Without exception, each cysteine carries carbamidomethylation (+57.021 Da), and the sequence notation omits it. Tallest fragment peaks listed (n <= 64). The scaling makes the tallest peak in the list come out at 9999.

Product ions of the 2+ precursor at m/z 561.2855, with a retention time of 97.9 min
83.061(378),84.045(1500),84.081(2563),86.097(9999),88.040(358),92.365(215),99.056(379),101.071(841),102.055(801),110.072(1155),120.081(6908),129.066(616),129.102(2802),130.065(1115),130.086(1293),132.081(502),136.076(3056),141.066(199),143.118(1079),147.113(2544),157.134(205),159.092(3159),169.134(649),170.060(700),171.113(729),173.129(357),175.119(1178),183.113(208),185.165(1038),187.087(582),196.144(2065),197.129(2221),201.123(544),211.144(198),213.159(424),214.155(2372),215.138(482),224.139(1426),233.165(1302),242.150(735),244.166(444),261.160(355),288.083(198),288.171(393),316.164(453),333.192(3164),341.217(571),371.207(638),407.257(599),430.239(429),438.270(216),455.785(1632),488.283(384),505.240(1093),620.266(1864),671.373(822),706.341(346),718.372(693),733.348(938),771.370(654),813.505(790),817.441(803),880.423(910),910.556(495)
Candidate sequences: {"QLFIDGDWK": 0.99}
Theoretical neutral mass: 1120.5553 Da
Matched intensity: 62%
Bond coverage: 6 of 8
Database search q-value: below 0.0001
Neutral mass: 1120.556 Da
Residues the ladder does not order: Q1-L2, G6-D7
Matched peaks:
ion	m/z
Imm-Q-NH3	84.045
Imm-K-NH3	84.081
Imm-L/I	86.097
Imm-D	88.040
a1+	101.071
Imm-F	120.081
y1-H2O+	129.102
y1-NH3+	130.086
y1+	147.113
Imm-W	159.092
a2+	214.155
b2-H2O+	224.139
int LF-CO	233.165
b2+	242.150
int LF	261.160
int DGD	288.083
y2-NH3+	316.164
y2+	333.192
b3-H2O+	371.207
y4+	505.240
y5+	620.266
y6+	733.348
b7-H2O+	771.370
y7+	880.423

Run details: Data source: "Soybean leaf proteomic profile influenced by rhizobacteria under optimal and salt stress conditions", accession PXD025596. Taxonomy: Glycine max. Peptides were produced with trypsin as the protease. Data were collected on Q Exactive HF.